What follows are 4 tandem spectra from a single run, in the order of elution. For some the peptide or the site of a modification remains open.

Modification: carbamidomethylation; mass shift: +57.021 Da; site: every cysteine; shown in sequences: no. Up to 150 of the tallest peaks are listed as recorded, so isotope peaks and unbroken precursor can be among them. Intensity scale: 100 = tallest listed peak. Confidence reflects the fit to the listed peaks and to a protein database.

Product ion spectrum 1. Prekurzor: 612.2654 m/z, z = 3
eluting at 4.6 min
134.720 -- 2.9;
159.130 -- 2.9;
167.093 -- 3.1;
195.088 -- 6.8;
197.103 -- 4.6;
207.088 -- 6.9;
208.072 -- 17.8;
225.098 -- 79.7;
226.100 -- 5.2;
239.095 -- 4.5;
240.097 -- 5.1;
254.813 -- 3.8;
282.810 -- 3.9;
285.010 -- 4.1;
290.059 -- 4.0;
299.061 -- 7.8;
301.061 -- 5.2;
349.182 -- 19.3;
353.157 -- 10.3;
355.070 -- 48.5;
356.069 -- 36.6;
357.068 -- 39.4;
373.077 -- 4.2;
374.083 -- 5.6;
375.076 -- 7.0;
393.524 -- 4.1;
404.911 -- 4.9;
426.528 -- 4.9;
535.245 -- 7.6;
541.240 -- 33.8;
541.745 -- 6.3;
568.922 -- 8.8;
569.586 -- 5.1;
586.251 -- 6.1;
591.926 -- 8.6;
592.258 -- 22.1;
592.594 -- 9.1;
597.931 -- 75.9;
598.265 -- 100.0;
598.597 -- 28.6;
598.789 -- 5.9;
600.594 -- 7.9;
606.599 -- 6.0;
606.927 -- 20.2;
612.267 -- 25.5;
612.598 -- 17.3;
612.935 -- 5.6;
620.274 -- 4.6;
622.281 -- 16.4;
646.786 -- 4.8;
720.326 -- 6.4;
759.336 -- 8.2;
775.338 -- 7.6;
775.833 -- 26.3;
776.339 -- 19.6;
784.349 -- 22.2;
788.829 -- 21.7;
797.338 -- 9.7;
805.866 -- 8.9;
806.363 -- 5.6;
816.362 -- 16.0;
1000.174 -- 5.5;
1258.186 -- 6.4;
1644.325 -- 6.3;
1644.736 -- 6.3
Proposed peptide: SHQEDRAGHGHSADSSR isolated at M+1
Probability correct: 0.70
Could also be: SHQ[Deamidated]EDRAGHGHSADSSR - 0.20
A deamidated peptide is hard to tell from a heavier isotope of the unmodified one.
What each peak is (best match): 197.103 (a2), 207.088 (b2-H2O), 225.098 (b2), 226.100 (b2 iso1), 349.182 (y3), 353.157 (b3), 535.245 (y5), 541.240 (y11++), 541.745 (y11++ iso1), 622.281 (y6), 759.336 (y7), 816.362 (y8)

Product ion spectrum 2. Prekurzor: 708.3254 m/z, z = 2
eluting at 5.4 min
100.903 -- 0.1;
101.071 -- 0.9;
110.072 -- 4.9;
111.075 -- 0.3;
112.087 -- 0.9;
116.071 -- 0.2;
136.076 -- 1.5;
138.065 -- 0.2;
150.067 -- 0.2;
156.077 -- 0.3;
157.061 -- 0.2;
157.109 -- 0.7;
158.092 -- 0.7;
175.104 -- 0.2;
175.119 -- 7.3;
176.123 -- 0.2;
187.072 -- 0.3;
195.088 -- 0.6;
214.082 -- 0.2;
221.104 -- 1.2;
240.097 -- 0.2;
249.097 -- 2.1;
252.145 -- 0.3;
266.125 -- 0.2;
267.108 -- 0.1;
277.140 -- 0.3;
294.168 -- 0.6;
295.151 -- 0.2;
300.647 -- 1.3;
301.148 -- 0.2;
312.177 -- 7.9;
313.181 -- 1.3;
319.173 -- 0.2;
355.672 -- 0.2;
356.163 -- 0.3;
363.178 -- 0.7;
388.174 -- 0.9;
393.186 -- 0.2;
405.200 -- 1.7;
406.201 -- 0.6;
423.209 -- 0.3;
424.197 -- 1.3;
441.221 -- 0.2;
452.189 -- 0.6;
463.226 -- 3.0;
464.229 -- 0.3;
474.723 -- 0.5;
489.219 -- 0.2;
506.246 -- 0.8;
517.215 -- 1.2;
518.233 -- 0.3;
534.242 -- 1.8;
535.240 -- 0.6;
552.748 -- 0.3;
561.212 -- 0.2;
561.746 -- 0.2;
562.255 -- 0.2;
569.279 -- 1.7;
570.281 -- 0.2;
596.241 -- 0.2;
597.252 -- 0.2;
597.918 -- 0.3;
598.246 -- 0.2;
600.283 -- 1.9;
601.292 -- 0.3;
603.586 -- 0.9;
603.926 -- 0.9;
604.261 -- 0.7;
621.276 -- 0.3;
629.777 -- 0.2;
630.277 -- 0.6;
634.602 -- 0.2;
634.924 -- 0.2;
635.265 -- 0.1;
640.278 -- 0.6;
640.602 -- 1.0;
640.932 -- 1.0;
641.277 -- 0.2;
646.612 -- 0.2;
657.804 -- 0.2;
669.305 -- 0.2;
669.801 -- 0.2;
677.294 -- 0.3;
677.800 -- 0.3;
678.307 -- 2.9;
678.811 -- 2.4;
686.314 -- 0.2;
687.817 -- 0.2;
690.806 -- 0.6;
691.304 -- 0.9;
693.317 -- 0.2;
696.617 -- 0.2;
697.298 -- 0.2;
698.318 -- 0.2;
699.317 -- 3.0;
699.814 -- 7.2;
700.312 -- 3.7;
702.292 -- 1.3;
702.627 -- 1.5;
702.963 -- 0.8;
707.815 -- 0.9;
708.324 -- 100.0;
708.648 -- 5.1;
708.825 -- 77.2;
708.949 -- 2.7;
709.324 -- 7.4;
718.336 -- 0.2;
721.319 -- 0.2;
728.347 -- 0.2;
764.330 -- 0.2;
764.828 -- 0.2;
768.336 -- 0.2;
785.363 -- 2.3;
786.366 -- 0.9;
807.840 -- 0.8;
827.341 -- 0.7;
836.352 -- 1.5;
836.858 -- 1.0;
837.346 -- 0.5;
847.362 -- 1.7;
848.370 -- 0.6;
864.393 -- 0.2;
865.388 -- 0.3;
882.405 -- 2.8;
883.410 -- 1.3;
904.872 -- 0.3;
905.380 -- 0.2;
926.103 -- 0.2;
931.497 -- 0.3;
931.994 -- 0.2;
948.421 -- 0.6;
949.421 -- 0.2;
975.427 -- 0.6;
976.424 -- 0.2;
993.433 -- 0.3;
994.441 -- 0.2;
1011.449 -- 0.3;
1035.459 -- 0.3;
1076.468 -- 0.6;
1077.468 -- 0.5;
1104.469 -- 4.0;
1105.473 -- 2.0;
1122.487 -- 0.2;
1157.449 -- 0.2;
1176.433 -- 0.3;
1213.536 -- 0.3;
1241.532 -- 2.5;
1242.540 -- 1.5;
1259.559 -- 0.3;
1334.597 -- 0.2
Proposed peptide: [Gln->pyro-Glu]-QHREPSEQEHR
Probability correct: 0.99
Could also be: nothing close
Elemental formula: C57H86N22O21
Share of listed intensity explained: 83%
Backbone bonds with an ion: 9 of 10
What each peak is: 101.071 (imm Q), 110.072 (imm H), 111.075 (imm H iso1), 112.087 (imm R-NH3), 157.109 (y1-H2O), 158.092 (y1-NH3), 175.119 (y1), 176.123 (y1 iso1), 221.104 (a2), 249.097 (b2), 267.108 (int(EH)), 294.168 (y2-H2O), 295.151 (y2-NH3), 312.177 (y2), 313.181 (y2 iso1), 388.174 (b3-NH3), 393.186 (y6++), 405.200 (b3), 406.201 (b3 iso1), 423.209 (y3-H2O), 441.221 (y3), 506.246 (a4), 517.215 (b4-NH3), 534.242 (b4), 535.240 (b4 iso1), 569.279 (y4), 570.281 (y4 iso1), 621.276 (b10++), 698.318 (y5), 699.317 (precursor-H2O++), 699.814 (precursor-NH3++), 700.312 (precursor-NH3++ iso1), 708.324 (precursor++), 708.825 (precursor++ iso1), 709.324 (precursor++ iso2), 718.336 (b6), 768.336 (y6-NH3), 785.363 (y6), 786.366 (y6 iso1), 847.362 (b7), 848.370 (b7 iso1), 864.393 (y7-H2O), 865.388 (y7-NH3), 882.405 (y7), 883.410 (y7 iso1), 975.427 (b8), 976.424 (b8 iso1), 993.433 (y8-H2O), 994.441 (y8-H2O iso1), 1011.449 (y8), 1076.468 (a9), 1077.468 (a9 iso1), 1104.469 (b9), 1105.473 (b9 iso1), 1213.536 (a10), 1241.532 (b10), 1242.540 (b10 iso1)

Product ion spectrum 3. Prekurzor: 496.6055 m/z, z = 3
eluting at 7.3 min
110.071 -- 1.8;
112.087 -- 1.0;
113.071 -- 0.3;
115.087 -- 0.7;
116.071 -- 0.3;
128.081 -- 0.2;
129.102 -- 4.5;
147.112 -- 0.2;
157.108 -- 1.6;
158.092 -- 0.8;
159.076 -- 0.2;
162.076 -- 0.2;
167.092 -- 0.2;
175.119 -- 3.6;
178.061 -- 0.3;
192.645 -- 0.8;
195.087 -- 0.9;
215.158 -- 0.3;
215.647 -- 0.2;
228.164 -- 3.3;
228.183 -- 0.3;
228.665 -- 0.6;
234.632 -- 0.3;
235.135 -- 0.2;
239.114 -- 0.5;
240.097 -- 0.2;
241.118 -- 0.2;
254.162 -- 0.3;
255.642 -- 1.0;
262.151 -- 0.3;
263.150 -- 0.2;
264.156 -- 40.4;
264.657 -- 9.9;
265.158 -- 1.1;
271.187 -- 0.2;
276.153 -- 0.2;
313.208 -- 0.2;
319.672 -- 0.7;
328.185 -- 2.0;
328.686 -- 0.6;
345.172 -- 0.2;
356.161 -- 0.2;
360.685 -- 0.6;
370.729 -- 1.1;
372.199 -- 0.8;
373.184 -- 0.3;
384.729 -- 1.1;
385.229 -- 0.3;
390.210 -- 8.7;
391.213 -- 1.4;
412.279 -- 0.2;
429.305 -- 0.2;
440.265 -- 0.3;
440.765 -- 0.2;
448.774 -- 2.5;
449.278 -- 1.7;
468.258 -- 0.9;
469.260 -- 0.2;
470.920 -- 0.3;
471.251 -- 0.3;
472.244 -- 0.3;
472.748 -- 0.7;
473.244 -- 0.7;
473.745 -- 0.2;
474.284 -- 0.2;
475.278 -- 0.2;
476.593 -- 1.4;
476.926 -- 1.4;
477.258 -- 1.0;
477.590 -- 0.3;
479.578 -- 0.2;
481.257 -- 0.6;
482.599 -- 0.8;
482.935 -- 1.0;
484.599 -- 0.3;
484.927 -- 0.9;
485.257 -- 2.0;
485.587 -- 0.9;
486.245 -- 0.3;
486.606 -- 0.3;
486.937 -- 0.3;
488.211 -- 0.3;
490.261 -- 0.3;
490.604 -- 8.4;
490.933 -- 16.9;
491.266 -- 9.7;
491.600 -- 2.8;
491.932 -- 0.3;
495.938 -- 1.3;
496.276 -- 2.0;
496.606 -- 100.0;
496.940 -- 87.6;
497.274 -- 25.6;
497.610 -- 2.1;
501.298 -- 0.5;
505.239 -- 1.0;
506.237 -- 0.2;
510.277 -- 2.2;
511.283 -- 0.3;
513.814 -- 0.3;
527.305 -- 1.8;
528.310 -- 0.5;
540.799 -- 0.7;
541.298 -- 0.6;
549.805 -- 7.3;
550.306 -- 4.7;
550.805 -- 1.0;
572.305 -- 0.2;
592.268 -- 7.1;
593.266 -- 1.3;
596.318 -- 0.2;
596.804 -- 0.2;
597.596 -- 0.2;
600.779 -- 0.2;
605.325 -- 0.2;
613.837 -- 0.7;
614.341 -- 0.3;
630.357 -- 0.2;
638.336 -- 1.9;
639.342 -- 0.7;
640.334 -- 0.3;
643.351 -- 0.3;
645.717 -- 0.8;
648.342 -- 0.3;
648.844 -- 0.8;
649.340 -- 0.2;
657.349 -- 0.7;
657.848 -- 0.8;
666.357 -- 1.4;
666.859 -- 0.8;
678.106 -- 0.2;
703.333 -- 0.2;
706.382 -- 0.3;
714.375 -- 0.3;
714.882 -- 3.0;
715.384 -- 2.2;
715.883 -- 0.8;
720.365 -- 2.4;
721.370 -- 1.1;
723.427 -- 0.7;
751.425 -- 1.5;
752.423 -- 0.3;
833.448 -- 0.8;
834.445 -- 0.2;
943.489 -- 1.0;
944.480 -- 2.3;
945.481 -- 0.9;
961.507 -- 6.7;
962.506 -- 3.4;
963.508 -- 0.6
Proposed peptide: RRVDQLKSDQSR
Probability correct: 0.99
Could also be: nothing close
Elemental formula: C59H106N24O21
Share of listed intensity explained: 89%
Backbone bonds with an ion: 11 of 11
What each peak is: 112.087 (imm R-NH3), 157.108 (b2++), 158.092 (y1-NH3), 175.119 (y1), 255.642 (b4-NH3++), 262.151 (y2), 264.156 (b4++), 264.657 (b4++ iso1), 265.158 (b4++ iso2), 313.208 (b2), 319.672 (b5-NH3++), 328.185 (b5++), 328.686 (b5++ iso1), 360.685 (y6++), 372.199 (y3-H2O), 373.184 (y3-NH3), 384.729 (b6++), 385.229 (b6++ iso1), 390.210 (y3), 391.213 (y3 iso1), 412.279 (b3), 440.265 (b7-NH3++), 440.765 (b7-NH3++ iso1), 448.774 (b7++), 449.278 (b7++ iso1), 472.748 (y8-NH3++), 481.257 (y8++), 488.211 (y4-NH3), 490.604 (precursor-H2O+++), 490.933 (precursor-NH3+++), 491.266 (precursor-NH3+++ iso1), 491.600 (precursor-NH3+++ iso2), 491.932 (precursor-NH3+++ iso3), 496.606 (precursor+++), 496.940 (precursor+++ iso1), 497.274 (precursor+++ iso2), 497.610 (precursor+++ iso3), 505.239 (y4), 510.277 (b4-NH3), 511.283 (b4-NH3 iso1), 527.305 (b4), 528.310 (b4 iso1), 540.799 (b9-H2O++), 541.298 (b9-H2O++ iso1), 549.805 (b9++), 550.306 (b9++ iso1), 550.805 (b9++ iso2), 592.268 (y5), 593.266 (y5 iso1), 605.325 (b10-NH3++), 613.837 (b10++), 614.341 (b10++ iso1), 638.336 (b5-NH3), 639.342 (b5-NH3 iso1), 648.342 (b11-H2O++), 657.349 (b11++), 657.848 (y11-NH3++), 666.357 (y11++), 666.859 (y11++ iso1), 703.333 (y6-NH3), 720.365 (y6), 721.370 (y6 iso1), 751.425 (b6-NH3), 752.423 (b6-NH3 iso1), 833.448 (y7), 834.445 (y7 iso1), 943.489 (y8-H2O), 944.480 (y8-NH3), 945.481 (y8-NH3 iso1), 961.507 (y8), 962.506 (y8 iso1), 963.508 (y8 iso2)

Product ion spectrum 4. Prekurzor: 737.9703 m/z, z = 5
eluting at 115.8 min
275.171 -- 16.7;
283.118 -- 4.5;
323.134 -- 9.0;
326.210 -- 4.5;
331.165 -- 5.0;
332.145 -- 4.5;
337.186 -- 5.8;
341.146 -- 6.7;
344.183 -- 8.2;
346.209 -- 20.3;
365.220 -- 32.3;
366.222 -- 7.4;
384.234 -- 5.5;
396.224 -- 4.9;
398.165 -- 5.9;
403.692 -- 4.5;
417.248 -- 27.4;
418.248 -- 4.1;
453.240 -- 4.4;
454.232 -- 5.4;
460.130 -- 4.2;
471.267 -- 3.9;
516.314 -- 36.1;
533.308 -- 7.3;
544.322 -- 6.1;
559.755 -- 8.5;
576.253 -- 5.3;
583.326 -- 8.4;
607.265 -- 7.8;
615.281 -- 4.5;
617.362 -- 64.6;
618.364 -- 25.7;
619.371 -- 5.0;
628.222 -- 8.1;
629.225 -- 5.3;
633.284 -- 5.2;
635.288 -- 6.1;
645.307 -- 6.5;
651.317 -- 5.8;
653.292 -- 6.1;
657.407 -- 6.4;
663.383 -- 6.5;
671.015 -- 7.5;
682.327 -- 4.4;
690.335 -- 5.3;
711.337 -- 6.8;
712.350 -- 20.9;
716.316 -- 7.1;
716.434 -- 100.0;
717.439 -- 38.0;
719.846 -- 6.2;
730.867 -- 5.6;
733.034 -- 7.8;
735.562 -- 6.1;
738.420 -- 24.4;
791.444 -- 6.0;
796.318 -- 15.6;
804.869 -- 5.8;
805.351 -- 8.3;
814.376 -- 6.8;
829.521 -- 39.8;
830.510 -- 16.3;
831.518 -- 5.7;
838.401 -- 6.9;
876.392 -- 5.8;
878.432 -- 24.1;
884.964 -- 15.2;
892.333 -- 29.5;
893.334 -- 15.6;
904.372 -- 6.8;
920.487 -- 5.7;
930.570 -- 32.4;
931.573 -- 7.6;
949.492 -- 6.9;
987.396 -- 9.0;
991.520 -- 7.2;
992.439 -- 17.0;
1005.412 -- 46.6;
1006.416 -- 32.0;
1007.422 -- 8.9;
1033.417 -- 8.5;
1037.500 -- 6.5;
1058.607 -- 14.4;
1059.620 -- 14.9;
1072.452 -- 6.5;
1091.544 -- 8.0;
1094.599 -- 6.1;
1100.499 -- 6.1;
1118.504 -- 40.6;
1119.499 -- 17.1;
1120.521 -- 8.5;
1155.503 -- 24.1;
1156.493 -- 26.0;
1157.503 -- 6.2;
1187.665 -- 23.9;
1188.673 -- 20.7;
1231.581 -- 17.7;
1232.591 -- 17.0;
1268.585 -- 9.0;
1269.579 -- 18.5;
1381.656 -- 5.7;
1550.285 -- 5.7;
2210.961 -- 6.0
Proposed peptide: AEDGFEDQILIPVPAPAGGDDDYIEQTLVTVAAAGK
Probability correct: 0.90
Could also be: nothing close
Elemental formula: C163H253N39O58
Share of listed intensity explained: 57%
Backbone bonds with an ion: 14 of 35
What each peak is: 275.171 (y3), 337.186 (int(PAPA)), 346.209 (y4), 365.220 (int(PVPA)), 366.222 (int(PVPA) iso1), 398.165 (int(PAGGD)), 417.248 (y5), 418.248 (y5 iso1), 516.314 (y6), 533.308 (int(PVPAPA)), 617.362 (y7), 618.364 (y7 iso1), 619.371 (y7 iso2), 716.434 (y8), 717.439 (y8 iso1), 829.521 (y9), 892.333 (b8), 893.334 (b8 iso1), 930.570 (y10), 931.573 (y10 iso1), 987.396 (b9-H2O), 1005.412 (b9), 1006.416 (b9 iso1), 1007.422 (b9 iso2), 1037.500 (y21-NH3++), 1058.607 (y11), 1100.499 (b10-H2O), 1118.504 (b10), 1119.499 (b10 iso1), 1187.665 (y12), 1188.673 (y12 iso1), 1231.581 (b11), 1232.591 (b11 iso1)

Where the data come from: This sample is of Homo sapiens origin. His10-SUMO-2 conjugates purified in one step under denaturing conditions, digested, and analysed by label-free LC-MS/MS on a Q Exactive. The protein sample was treated with trypsin for digestion. Precursors were fragmented using HCD.